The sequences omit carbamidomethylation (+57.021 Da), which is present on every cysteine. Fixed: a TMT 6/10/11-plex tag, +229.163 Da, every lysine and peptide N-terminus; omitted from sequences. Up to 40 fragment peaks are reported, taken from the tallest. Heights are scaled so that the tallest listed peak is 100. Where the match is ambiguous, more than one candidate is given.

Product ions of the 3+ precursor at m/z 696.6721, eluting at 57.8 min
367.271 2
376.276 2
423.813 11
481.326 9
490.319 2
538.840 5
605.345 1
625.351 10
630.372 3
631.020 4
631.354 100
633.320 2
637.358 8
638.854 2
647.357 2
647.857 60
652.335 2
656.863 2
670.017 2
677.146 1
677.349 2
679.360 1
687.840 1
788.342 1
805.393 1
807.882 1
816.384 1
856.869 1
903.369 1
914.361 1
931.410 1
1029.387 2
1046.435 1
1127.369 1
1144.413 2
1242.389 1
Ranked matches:
1) GYNS[Phospho]NS[Phospho]DDIKK - confident, 98%
Modified residues: phosphorylation on S4 and phosphorylation on S6
Elemental formula: C75[13C]12H143N18[15N]3O33P2
Monoisotopic mass: 2086.9946 Da
Precursor mass error: -0.1 ppm
Share of listed intensity explained: 18%
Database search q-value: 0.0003
Taxon: Plasmodium falciparum
Observed mass: 2086.994 Da
Ion assignments: [(423.813, "y(3)++"), (481.326, "y(4)++"), (538.840, "y(5)++"), (630.372, "y(7)-H3PO4++"), (1144.413, "b(8)-H3PO4+"), (1029.387, "b(7)-H3PO4+"), (633.320, "b(4)-H3PO4+"), (376.276, "y(1)+"), (367.271, "y(2)++"), (1242.389, "b(8)+"), (1127.369, "b(7)+"), (679.360, "y(7)++"), (807.882, "b(10)-H3PO4++"), (856.869, "b(10)++"), (914.361, "b(6)-H3PO4+")]

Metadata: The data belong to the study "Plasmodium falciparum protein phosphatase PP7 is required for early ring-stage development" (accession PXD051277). The material is from Plasmodium falciparum 3D7. Conditions of this sample: strain: 3D7 DiCre PP7-HA:loxP; material: schizonts (saponin-lysed parasite pellet); medium: RPMI 1640 with Albumax II in human erythrocytes; extract: SMOAC phosphopeptide enrichment, basic reversed-phase fractionation; tmt channels: vehicle (DMSO) vs rapamycin-induced PP7 disruption, 5 each; fraction: fraction 4. For digestion, trypsin was used. The peptide ions were fragmented by CID; the mass spectrometer was Orbitrap Eclipse.